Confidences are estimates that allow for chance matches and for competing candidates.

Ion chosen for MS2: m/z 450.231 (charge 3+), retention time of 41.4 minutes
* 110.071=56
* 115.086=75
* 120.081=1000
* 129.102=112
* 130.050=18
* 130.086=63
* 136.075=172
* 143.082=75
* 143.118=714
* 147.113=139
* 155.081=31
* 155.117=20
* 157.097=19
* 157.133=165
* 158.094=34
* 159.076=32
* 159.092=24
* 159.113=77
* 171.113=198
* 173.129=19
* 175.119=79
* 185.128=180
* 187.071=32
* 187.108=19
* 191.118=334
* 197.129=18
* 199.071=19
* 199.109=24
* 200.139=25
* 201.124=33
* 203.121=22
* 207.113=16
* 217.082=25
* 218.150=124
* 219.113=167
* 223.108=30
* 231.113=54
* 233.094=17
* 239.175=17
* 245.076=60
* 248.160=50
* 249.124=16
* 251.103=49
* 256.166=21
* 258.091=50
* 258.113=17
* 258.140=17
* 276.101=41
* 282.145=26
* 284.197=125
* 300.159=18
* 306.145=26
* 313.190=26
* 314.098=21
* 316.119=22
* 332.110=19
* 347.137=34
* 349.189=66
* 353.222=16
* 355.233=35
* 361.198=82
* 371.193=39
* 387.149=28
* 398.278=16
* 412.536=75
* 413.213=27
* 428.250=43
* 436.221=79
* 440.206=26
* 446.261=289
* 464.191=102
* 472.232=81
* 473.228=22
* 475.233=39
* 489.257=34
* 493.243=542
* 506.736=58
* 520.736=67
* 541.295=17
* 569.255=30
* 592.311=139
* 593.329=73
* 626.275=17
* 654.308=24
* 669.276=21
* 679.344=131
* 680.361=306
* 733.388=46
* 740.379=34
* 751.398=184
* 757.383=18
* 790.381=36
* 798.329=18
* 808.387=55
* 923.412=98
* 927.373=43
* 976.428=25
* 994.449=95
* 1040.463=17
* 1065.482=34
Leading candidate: GILAADESVGSMAK - 99%
PTMs: none
Monoisotopic mass: 1347.6704 Da
Intensity explained: 39%
Backbone bonds with an ion: 12 of 13
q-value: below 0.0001
Measured neutral mass: 1347.671 Da
Residues whose order the peaks leave open: G1-I2
Peak labels: 129.102 -> y1-H2O, 130.086 -> y1-NH3, 143.118 -> a2, 147.113 -> y1, 171.113 -> b2, 200.139 -> y2-H2O, 201.124 -> y2-NH3, 218.150 -> y2, 256.166 -> internal-LAA, 258.091 -> internal-GSM-H2O, 276.101 -> internal-GSM, 284.197 -> b3, 314.098 -> internal-DES-H2O, 332.110 -> internal-DES, 347.137 -> internal-GSMA, 349.189 -> y3, 355.233 -> b4, 371.193 -> internal-LAAD, 387.149 -> internal-AADE, 436.221 -> y4, 475.233 -> y5-H2O, 493.243 -> y5, 541.295 -> b6, 592.311 -> y6, 679.344 -> y7, 790.381 -> y8-H2O, 808.387 -> y8, 923.412 -> y9, 994.449 -> y10, 1065.482 -> y11

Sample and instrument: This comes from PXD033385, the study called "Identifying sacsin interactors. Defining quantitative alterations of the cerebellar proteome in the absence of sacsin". The study covers Homo sapiens and Mus musculus. Conditions of this sample: strain: C57BL/6; material: cerebellum; genotype: wild type; extract: whole tissue lysate (8 M urea); method: Orbitrap Exploris 480. The protease used was trypsin. Fragmented using HCD.